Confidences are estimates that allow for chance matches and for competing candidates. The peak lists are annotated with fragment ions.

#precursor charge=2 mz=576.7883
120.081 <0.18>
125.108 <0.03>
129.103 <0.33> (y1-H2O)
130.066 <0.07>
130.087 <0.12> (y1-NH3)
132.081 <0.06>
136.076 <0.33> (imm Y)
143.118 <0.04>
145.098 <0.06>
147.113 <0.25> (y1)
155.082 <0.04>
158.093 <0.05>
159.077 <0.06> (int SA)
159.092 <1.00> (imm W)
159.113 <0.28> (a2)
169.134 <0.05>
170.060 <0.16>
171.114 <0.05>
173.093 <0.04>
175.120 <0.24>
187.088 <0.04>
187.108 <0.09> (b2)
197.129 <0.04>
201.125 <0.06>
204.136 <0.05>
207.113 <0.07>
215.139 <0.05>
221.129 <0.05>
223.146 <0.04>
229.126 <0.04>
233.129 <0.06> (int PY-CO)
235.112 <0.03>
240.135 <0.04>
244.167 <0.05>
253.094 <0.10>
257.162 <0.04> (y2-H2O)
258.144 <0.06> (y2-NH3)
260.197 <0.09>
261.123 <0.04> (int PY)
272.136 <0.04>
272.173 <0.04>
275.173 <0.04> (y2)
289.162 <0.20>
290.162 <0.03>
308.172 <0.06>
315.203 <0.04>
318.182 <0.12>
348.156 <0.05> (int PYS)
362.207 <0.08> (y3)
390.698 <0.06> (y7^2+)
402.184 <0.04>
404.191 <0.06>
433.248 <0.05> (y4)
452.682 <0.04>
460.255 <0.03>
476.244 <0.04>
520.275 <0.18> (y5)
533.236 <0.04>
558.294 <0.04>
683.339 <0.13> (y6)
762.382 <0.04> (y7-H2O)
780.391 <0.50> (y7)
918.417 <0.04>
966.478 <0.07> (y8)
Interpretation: SVWPYSASQK, probability 99%
PTMs: none | Chemical formula: C53H77N13O16 | Theoretical neutral mass: 1151.5611 Da | Mass error: +0.8 ppm | Matched intensity: 59% | Backbone bonds with an ion: 8 of 9 | Neutral mass: 1151.562 Da | Cleavage: one end was not made by the enzyme | Order not shown by the fragments: S1-V2

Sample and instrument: In terms of species, the sample is from Bombyx mori. Sample details: material: whole animal; time: pupa, day 3 post-pupation; stage: pupa. The sample was digested using trypsin. The instrument in this experiment was Orbitrap Exploris 480; ions were fragmented by HCD.